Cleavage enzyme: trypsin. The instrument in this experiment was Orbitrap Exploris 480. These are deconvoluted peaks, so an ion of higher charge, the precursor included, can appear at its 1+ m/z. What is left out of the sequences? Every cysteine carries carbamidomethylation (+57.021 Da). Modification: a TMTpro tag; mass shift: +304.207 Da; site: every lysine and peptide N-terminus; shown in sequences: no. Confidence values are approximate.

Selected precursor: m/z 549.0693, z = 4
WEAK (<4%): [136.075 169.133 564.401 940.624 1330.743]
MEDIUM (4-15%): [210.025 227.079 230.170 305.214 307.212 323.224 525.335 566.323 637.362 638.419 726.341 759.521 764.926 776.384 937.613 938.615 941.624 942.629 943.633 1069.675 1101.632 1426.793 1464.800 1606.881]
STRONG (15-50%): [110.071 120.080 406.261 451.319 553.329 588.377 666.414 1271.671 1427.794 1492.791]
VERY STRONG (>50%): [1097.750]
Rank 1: TFITPLDRDEIHK (0.99)
Modified residues: only the fixed ones
Calculated monoisotopic mass: 2192.2450 Da
Mass error: +1.4 ppm
Intensity explained: 45%
Bonds covered: 8 of 12
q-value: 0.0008
Measured neutral mass: 2192.248 Da
Residues whose order the peaks leave open: P5-D7, R8-E10
What each peak is:
451.32 → y1
588.38 → y2
1101.63 → y6
1426.79 → y9
406.26 → b1
553.33 → b2
666.41 → b3
1492.79 → b10
525.34 → a2
638.42 → a3
1464.80 → a10
726.34 → int(PLDRDE)
110.07 → imm H
120.08 → imm F
305.21 → cleaved tag